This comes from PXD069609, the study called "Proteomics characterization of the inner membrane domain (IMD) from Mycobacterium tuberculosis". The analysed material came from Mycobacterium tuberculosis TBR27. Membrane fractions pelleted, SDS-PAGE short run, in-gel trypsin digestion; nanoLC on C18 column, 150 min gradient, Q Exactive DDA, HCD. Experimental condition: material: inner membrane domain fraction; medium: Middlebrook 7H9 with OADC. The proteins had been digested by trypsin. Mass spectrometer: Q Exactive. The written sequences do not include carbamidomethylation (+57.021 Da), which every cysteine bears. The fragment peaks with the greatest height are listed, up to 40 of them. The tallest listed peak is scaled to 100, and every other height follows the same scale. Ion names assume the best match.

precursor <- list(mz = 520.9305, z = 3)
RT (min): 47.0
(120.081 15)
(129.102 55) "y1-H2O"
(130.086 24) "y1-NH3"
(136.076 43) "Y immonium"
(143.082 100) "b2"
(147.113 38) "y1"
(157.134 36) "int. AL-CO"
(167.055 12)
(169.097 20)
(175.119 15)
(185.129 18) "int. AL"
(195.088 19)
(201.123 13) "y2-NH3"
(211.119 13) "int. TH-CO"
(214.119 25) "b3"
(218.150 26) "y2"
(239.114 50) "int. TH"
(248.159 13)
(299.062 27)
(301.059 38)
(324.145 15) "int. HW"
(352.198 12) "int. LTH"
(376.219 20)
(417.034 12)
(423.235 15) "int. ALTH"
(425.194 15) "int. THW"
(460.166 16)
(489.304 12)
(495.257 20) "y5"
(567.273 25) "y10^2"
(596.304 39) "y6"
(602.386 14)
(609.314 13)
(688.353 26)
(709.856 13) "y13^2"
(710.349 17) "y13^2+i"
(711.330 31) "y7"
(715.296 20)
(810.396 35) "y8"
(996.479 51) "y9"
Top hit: AAALTHWVDTGGYAK
Probability: 99%
PTMs: none
Molecular formula: C71H105N19O21
Theoretical neutral mass: 1559.7732 Da
Mass error: -2.3 ppm
Bonds covered: 10 of 14
Measured neutral mass: 1559.770 Da